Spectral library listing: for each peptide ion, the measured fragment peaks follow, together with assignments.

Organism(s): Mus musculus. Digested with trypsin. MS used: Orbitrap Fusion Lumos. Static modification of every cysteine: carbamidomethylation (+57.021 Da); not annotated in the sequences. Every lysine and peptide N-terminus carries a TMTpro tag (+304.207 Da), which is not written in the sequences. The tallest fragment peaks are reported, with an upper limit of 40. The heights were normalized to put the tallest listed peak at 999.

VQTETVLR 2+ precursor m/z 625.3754
110.071  93
136.075  123
155.081  27
158.092  39 y1-NH3
175.118  227 y1
226.118  27
230.170  86
271.175  46 y2-NH3
288.202  29 y2
305.214  92 cleaved tag
321.211  49
323.224  83
376.287  31 a1
404.282  69 b1
451.319  76
488.318  83 y4
491.278  36
508.341  30
532.341  44 b2
538.312  36
609.823  40
645.341  30
718.407  25 y6
755.414  40
762.430  49 b4
845.466  31 b5-H2O
846.467  37 y7
863.478  58 b5
1020.577  31
1026.494  30
1029.503  36
1050.594  72
1072.582  27
1076.596  152
1089.608  126
1093.618  999
1119.609  75
1440.808  29
1699.964  24
1716.983  35
Assignment confidence: high, 99%

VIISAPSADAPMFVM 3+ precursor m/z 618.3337
120.081  597 immonium F
150.058  258 y1
153.102  89
167.081  80 PS-H2O internal
183.112  74
185.092  72 PS internal
201.105  186 PM-CO internal
219.149  104
229.100  286 PM internal
230.170  66
238.118  99 SAP-H2O internal
249.126  160 y2
256.129  51 SAP internal
305.214  105 cleaved tag
353.145  79
371.156  542 PSAD internal
376.169  182 PMF internal
376.287  130 a1
404.282  754 b1
414.198  52
418.298  89
424.182  98
442.192  298 PSADA internal
451.319  75
505.330  63
517.366  999 b2
539.245  108 PSADAP internal
594.287  67
630.450  548 b3
670.285  135
699.471  736 b4-H2O
717.482  525 b4
752.424  116
760.524  68 a5
770.508  599 b5-H2O
788.518  917 b5
817.353  69
1025.630  54 b8-H2O
1158.666  130 b9
1229.703  211 b10
Assignment confidence: high, 99%